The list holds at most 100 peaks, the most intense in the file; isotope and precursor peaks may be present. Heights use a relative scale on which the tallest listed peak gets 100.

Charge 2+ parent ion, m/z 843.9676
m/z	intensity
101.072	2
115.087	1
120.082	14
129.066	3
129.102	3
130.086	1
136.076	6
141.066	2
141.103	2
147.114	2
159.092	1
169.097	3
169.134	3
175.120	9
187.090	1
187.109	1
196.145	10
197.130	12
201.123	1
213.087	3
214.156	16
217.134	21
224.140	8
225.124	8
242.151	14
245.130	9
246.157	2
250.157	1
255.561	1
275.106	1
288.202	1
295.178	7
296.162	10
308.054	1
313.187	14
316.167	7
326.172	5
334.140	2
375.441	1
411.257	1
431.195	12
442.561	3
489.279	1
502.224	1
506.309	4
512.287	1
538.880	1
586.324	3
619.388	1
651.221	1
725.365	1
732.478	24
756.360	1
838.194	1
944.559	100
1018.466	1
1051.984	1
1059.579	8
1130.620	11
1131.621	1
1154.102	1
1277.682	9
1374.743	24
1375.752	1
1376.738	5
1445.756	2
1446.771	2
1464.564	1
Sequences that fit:
1. QLAPFADPDLIFIAR | high
Modifications: none
Formula: C80H123N19O21
Calculated monoisotopic mass: 1685.9141 Da
Precursor mass error: +3.9 ppm
Explained intensity: 82%
Bonds covered: 11 of 14
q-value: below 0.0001
Observed mass: 1685.921 Da
Order not fixed by the main ion series: Q1-L2, P8-D9, F12-I13
Peaks accounted for: y8 944.559 | y12 1374.743 | y6 732.478 | int. PF-28 217.134 | a2 214.156 | b2 242.151 | b3 313.187 | imm(F) 120.082 | int. PFAD 431.195 | y10 1130.620 | b3-17 296.162 | y1 175.120 | int. PF 245.130 | y11 1277.682 | b2-17 225.124 | y9 1059.579 | b2-18 224.140 | int. APF 316.167 | b3-18 295.178 | int. PDL 326.172 | y4 506.309 | int. DP 213.087 | int. PDLIF 586.324 | int. AP 169.097 | a1 101.072 | int. FAD 334.140 | y2 246.157 | int. AP-28 141.103 | y12 isotope 1375.752 | y5 619.388 | y4-17 489.279 | y10 isotope 1131.621 | b7-18 725.365

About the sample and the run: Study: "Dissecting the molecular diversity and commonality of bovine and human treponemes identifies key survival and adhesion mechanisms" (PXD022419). Conditions of this sample: material: cell pellet. Digest: trypsin. The mass spectrometer used for acquisition was Q Exactive.